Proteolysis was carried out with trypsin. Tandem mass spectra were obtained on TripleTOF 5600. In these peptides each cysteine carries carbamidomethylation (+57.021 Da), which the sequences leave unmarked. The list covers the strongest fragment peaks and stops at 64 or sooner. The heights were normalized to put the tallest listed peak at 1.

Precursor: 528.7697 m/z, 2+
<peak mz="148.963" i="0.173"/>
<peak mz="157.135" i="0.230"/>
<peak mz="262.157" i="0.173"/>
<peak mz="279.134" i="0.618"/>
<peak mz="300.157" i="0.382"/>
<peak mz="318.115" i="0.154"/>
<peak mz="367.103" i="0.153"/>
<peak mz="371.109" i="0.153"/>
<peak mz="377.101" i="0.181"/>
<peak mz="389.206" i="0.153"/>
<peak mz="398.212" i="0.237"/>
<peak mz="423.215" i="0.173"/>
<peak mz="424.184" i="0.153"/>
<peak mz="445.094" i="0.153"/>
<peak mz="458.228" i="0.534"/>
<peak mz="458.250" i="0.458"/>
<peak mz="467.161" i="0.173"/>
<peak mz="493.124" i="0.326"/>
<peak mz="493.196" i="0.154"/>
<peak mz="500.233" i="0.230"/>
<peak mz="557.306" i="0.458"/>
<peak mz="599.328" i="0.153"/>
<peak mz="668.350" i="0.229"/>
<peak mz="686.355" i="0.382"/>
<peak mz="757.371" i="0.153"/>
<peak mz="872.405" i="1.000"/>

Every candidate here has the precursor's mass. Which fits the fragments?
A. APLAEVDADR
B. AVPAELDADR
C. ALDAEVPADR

C, peptide ALDAEVPADR.

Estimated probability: 99%
Labelled peaks: 157.14 [a2], 300.16 [b3], 458.23 [y4], 500.23 [b5], 557.31 [y5], 686.36 [y6], 757.37 [y7], 872.41 [y8]